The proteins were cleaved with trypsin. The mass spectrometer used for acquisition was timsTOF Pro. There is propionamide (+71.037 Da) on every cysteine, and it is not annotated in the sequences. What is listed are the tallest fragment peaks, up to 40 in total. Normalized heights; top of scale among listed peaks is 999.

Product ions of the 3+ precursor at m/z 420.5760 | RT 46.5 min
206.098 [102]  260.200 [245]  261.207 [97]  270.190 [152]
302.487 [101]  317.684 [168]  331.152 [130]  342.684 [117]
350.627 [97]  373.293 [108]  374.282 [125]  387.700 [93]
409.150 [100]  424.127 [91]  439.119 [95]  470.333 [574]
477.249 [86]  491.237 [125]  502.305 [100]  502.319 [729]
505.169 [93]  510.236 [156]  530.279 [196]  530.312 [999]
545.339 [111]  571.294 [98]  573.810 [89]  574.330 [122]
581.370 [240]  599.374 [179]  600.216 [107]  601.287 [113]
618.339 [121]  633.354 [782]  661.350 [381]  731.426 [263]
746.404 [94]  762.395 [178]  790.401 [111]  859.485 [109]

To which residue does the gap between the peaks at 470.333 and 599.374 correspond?
Peak-to-peak difference 129.041; matches glutamate (E), residue mass 129.043.

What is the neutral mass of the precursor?
Using (m/z − 1.00728) × 3, the mass is 1258.706 Da.

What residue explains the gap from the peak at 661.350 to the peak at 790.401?
The residue mass of glutamate (E) is 129.043, which matches the gap of 129.051.

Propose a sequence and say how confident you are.
IRPYMEPILK - 0.99

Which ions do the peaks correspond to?
y2 +LK = 260.200 | y4 +PI = 470.333 | y5 +E = 599.374 | y9 2+ = 573.810 | b2 +IR = 270.190 | b4 +PY = 530.312 | b5 +M = 661.350 | b6 +E = 790.401 | y5-H2O = 581.370 | a5 = 633.354 | a6 = 762.395

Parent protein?
Serine/threonine-protein kinase mTOR (MTOR, P42345), residues 768 to 777.

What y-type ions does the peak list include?
y2, y4, y5 and y9.